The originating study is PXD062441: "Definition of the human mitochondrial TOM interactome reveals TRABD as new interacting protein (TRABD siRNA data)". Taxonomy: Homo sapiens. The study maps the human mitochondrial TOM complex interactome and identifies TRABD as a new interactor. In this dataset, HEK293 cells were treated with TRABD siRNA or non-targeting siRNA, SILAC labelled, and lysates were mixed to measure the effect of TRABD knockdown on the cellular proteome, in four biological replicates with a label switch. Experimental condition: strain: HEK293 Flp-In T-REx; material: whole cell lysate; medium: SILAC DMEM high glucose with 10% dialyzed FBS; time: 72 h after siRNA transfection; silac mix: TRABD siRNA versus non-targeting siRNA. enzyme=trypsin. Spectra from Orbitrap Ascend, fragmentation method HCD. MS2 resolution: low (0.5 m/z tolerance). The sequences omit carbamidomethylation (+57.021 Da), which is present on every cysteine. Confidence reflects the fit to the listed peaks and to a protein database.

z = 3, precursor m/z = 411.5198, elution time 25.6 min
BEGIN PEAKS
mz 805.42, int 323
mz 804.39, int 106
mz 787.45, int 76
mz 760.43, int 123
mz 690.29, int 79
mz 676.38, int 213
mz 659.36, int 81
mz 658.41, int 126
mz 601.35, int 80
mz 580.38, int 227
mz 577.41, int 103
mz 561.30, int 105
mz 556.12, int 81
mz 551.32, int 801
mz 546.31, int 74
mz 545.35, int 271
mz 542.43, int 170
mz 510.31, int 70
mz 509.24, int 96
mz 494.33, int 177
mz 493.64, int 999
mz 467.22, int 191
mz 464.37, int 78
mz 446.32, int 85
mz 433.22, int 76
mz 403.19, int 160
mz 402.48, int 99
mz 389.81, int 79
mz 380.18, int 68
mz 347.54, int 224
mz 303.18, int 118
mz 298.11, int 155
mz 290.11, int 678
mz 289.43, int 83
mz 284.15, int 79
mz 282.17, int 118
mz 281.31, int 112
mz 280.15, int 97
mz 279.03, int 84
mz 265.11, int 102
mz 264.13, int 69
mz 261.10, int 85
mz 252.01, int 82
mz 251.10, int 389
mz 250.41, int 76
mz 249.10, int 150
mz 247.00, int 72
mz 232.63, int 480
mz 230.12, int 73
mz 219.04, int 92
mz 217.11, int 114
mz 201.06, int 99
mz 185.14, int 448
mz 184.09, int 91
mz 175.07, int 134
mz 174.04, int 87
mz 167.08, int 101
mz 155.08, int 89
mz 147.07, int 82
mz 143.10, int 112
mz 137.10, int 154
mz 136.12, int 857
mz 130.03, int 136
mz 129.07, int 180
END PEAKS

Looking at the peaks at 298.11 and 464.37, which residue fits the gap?
The distance between the peaks is 166.26, which fits the residue mass of arginine (R) with a heavy SILAC label, 166.11.

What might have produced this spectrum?
1) MDYEDDR(+10)LR(+10)	99%

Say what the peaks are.
- Imm-Y, 136.12
- y1-H2O, 167.08
- y1, 185.14
- a2, 219.04
- y3++ or y5+++, 232.63
- b2, 247.00
- y4++, 290.11
- y2, 298.11
- y5++, 347.54
- y3-H2O, 446.32
- y3, 464.37
- y7++, 493.64
- y8++, 551.32

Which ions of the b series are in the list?
b2.

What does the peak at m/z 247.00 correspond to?
The ion b2 gives the peak at m/z 247.00; it corresponds to the first 2 residues (MD), charge 1+.

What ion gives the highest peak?
m/z 493.64: y7++, the last 7 residues (YEDDRLR), charge 2+.